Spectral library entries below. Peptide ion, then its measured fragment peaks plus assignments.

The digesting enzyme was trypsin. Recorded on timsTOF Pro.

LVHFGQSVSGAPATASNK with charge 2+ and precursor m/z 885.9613
    m/z 350.218 intensidad 5 "b3"
    m/z 350.229 intensidad 2
    m/z 469.291 intensidad 1 "a4"
    m/z 497.282 intensidad 3 "b4"
    m/z 554.304 intensidad 2 "b5"
    m/z 667.844 intensidad 1 "b14-H2O++"
    m/z 682.364 intensidad 4 "b6"
    m/z 688.361 intensidad 8 "y7"
    m/z 740.400 intensidad 2
    m/z 815.416 intensidad 1
    m/z 830.417 intensidad 1
    m/z 850.453 intensidad 2 "b8-H2O"
    m/z 877.951 intensidad 2
    m/z 903.454 intensidad 3 "y10"
    m/z 904.450 intensidad 4
    m/z 955.497 intensidad 3 "b9"
    m/z 1002.527 intensidad 1 "y11"
    m/z 1083.556 intensidad 3 "b11"
    m/z 1274.627 intensidad 3 "y14"
    m/z 1541.737 intensidad 4 "y16-NH3"
    m/z 1558.755 intensidad 24 "y16"
    m/z 1735.893 intensidad 6
    m/z 1753.888 intensidad 7
    m/z 1770.906 intensidad 100 "p"
    m/z 1772.916 intensidad 21
P(correct): 99%

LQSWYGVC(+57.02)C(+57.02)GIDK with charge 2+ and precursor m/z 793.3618
    m/z 225.120 intensidad 4 "b2-NH3"
    m/z 242.148 intensidad 10 "b2"
    m/z 262.141 intensidad 4 "y2"
    m/z 274.123 intensidad 4
    m/z 329.179 intensidad 13 "b3"
    m/z 329.188 intensidad 5
    m/z 432.242 intensidad 4 "y4"
    m/z 437.183 intensidad 5 "int SWY"
    m/z 474.183 intensidad 6
    m/z 487.265 intensidad 10 "a4"
    m/z 497.248 intensidad 10 "b4-H2O"
    m/z 502.178 intensidad 10
    m/z 515.258 intensidad 8 "b4"
    m/z 548.211 intensidad 4
    m/z 592.277 intensidad 4 "y5"
    m/z 593.272 intensidad 10
    m/z 601.246 intensidad 7
    m/z 620.760 intensidad 5 "y10-NH3++"
    m/z 647.272 intensidad 4
    m/z 650.326 intensidad 10
    m/z 660.311 intensidad 13 "b5-H2O"
    m/z 663.786 intensidad 5 "y11-H2O++"
    m/z 664.281 intensidad 6 "y11-H2O++ iso1"
    m/z 672.787 intensidad 10 "y11++"
    m/z 674.320 intensidad 16
    m/z 675.309 intensidad 4
    m/z 679.316 intensidad 3
    m/z 679.338 intensidad 5
    m/z 686.325 intensidad 5
    m/z 688.779 intensidad 4
    m/z 727.811 intensidad 9 "y12-H2O++"
    m/z 752.302 intensidad 42 "y6"
    m/z 761.822 intensidad 5
    m/z 770.379 intensidad 4
    m/z 781.337 intensidad 3
    m/z 783.842 intensidad 18
    m/z 784.826 intensidad 6
    m/z 787.402 intensidad 8
    m/z 801.370 intensidad 4
    m/z 834.419 intensidad 5 "b7"
    m/z 851.367 intensidad 14 "y7"
    m/z 874.434 intensidad 21
    m/z 908.392 intensidad 85 "y8"
    m/z 931.315 intensidad 3
    m/z 987.516 intensidad 21
    m/z 1071.456 intensidad 61 "y9"
    m/z 1086.588 intensidad 13
    m/z 1257.533 intensidad 22 "y10"
    m/z 1344.565 intensidad 52 "y11"
    m/z 1358.551 intensidad 5
    m/z 1427.638 intensidad 6
    m/z 1441.513 intensidad 4
    m/z 1454.616 intensidad 21 "y12-H2O"
    m/z 1472.627 intensidad 20 "y12"
    m/z 1524.641 intensidad 6
    m/z 1524.698 intensidad 4
    m/z 1535.632 intensidad 4
    m/z 1540.639 intensidad 56
    m/z 1551.679 intensidad 8
    m/z 1566.681 intensidad 49
    m/z 1584.689 intensidad 100
    m/z 1587.646 intensidad 24
    m/z 1588.722 intensidad 13
    m/z 2139.965 intensidad 8
P(correct): 99%